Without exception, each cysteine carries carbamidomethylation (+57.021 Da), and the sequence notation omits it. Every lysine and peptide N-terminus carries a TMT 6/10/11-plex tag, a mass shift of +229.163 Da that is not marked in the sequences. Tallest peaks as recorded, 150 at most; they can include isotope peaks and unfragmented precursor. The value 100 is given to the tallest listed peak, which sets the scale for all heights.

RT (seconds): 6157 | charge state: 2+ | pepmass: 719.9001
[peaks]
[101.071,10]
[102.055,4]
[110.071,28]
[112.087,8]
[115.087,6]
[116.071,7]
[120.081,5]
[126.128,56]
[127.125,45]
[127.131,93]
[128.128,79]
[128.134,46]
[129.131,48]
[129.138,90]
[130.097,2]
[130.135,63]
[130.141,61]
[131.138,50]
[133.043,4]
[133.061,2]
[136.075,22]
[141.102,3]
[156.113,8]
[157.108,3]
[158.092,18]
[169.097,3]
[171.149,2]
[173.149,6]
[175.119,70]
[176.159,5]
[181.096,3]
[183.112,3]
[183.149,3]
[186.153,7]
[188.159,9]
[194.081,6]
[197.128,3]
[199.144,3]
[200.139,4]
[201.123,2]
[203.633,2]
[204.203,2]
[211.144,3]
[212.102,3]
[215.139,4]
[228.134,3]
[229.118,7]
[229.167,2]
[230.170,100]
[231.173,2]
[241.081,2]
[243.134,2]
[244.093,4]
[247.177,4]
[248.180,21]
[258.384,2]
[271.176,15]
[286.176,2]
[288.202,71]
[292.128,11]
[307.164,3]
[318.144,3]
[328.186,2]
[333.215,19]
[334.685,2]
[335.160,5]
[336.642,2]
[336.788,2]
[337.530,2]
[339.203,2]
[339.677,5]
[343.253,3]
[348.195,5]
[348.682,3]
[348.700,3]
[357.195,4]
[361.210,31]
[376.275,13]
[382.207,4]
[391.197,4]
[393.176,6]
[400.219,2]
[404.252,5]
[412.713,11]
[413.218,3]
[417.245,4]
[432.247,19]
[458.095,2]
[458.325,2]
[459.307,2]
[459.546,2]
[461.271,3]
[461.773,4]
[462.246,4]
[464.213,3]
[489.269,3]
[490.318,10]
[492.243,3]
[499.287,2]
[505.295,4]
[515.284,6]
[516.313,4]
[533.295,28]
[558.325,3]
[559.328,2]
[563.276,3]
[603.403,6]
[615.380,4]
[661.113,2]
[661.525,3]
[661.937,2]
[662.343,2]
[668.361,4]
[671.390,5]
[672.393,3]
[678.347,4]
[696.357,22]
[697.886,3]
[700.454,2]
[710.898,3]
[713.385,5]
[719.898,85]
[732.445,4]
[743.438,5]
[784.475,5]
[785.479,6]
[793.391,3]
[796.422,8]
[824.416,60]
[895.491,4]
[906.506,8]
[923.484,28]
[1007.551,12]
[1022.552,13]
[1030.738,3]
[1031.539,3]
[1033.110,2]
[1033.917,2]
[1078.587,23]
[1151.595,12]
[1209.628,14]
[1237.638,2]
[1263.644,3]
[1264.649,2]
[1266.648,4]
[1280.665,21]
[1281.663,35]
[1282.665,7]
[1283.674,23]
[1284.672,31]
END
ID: MATYQVVELR
Posterior probability: 0.99
PTMs: only the fixed ones; Formula: C61[13C]4H108N15[15N]O18S; Mass error: +0.3 ppm; Share of listed intensity explained: 75%; Bond coverage: 9 of 9; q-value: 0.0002; Order not shown by the fragments: none
Explained peaks: immonium Q 101.071, immonium E 102.055, immonium R-NH3 112.087, reporter ion 126.128, reporter ion 127.125, reporter ion 127.131, reporter ion 128.128, reporter ion 128.134, reporter ion 129.131, reporter ion 129.138, reporter ion 130.135, reporter ion 130.141, reporter ion 131.138, immonium Y 136.075, y1-H2O 157.108, y1-NH3 158.092, internal-VV-CO 171.149, y1 175.119, internal-VV 199.144, internal-QV-CO 200.139, internal-VE-CO 201.123, internal-EL-CO 215.139, internal-QV 228.134, internal-VE 229.118, tag ion 230.170, tag ion 13C 231.173, internal-EL 243.134, y2-NH3 271.176, y2 288.202, internal-YQ 292.128, internal-VVE 328.186, a1 333.215, b1 361.210, internal-YQV 391.197, internal-TYQ 393.176, y3-NH3 400.219, a2 404.252, y3 417.245, b2 432.247, internal-ATYQ 464.213, internal-TYQV 492.243, y4-NH3 499.287, a3 505.295, b3-H2O 515.284, y4 516.313, b3 533.295, y5 615.380, a4 668.361, b4-H2O 678.347, b4 696.357, prec-H2O++ 710.898, prec++ 719.898, y6 743.438, a5 796.422, b5 824.416, a6 895.491, y7 906.506, b6 923.484, y8 1007.551, b7 1022.552, y9 1078.587, b8 1151.595

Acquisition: This sample is of Mus musculus origin. Conditions of this sample: material: primary lung fibroblasts; tmt channels: control, hypoosmotic, hyperosmotic, low temperature, high temperature (duplicates) mixed in one run. The protease here was trypsin. MS/MS on Q Exactive, fragmentation by HCD.